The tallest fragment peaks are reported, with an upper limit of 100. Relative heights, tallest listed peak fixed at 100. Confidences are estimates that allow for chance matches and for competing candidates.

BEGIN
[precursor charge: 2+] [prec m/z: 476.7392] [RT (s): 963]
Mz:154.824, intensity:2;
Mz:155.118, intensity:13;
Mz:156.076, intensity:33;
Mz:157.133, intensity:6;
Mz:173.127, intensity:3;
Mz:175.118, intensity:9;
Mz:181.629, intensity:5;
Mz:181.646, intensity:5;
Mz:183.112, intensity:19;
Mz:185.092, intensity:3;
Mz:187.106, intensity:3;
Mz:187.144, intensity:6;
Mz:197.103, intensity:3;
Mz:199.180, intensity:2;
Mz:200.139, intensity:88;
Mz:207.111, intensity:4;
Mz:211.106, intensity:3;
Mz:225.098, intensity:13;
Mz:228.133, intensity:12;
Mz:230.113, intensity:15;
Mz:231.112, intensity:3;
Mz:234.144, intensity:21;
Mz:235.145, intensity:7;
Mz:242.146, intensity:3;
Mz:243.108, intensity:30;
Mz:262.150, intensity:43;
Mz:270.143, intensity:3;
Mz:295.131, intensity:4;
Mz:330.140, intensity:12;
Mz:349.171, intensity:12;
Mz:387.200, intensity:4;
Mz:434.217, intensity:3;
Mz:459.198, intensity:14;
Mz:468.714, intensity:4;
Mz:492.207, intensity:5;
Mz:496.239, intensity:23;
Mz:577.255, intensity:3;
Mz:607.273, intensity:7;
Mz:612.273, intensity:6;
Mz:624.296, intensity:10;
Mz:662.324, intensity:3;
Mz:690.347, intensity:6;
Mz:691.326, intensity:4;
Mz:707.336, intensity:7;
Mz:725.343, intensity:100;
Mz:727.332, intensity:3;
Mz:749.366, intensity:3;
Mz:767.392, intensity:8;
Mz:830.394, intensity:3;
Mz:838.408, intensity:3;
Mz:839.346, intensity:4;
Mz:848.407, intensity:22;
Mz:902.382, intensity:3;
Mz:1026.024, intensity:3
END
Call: NITQFDSK (0.99)
Monoisotopic mass: 951.4662 Da
Error: -2.4 ppm
Share of listed intensity explained: 48%
Cleavages seen: 5 of 7
Organism: Saccharomyces cerevisiae
Neutral mass: 951.464 Da
Annotated peaks:
y2	234.144
y3	349.171
y4	496.239
y5	624.296
y6	725.343
b2	228.133
y5-NH3	607.273
y6-H2O	707.336
b2-NH3	211.106
a2	200.139
TQ internal	230.113
TQFD internal	492.207

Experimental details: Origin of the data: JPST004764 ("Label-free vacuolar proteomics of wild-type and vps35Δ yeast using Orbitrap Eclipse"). This one is from Saccharomyces cerevisiae. Recorded for this sample: strain: BY4741; material: isolated vacuoles; genotype: vps35 deletion; time: stationary phase. Protease used: trypsin. Measured on Orbitrap Eclipse (HCD).